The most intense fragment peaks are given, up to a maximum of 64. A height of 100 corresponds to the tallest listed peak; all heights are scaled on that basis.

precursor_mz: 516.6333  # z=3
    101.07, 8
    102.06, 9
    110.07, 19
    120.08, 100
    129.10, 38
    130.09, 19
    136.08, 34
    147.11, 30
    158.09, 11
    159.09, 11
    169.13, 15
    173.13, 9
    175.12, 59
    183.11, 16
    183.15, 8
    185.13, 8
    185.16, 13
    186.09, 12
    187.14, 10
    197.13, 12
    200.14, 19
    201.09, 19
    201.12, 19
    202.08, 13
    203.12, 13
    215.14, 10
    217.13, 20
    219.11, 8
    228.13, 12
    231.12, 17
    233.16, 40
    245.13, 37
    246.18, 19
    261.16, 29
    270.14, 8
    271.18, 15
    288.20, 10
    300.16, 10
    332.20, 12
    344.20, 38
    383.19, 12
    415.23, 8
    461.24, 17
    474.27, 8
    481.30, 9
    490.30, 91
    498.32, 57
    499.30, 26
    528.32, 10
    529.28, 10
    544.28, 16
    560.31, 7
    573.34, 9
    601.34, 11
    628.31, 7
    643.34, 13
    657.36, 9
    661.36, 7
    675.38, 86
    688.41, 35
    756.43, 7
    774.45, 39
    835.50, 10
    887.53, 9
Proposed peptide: FLGEITLVGQPFVK (99%)
Mods: none
Monoisotopic mass: 1546.8759 Da
Share of listed intensity explained: 47%
Bonds covered: 8 of 13
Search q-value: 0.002
Peak annotations: immonium Q (101.07), immonium E (102.06), immonium F (120.08), y1-H2O (129.10), y1-NH3 (130.09), y1 (147.11), y3++ (197.13), a2 (233.16), y2 (246.18), b2 (261.16), internal LGE (300.16), internal PFV (344.20), y4 (490.30), b5 (560.31), y5-NH3 (601.34), b6-H2O (643.34), b6 (661.36), y6 (675.38), b7-H2O (756.43), prec++ (774.45), y8 (887.53)

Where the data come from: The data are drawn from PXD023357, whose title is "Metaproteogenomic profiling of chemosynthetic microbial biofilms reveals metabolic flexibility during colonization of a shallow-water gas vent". Sample conditions: organism: microbial mat metagenome (Epsilon- and Gammaproteobacteria); material: filamentous microbial biofilm; setting: shallow-water marine gas vent, about 3 m depth; extract: total protein, Laemmli buffer and urea, in-gel trypsin digest; method: label-free nanoLC-MS/MS, C18, Q Exactive HF, data-dependent acquisition. Proteolysis: trypsin.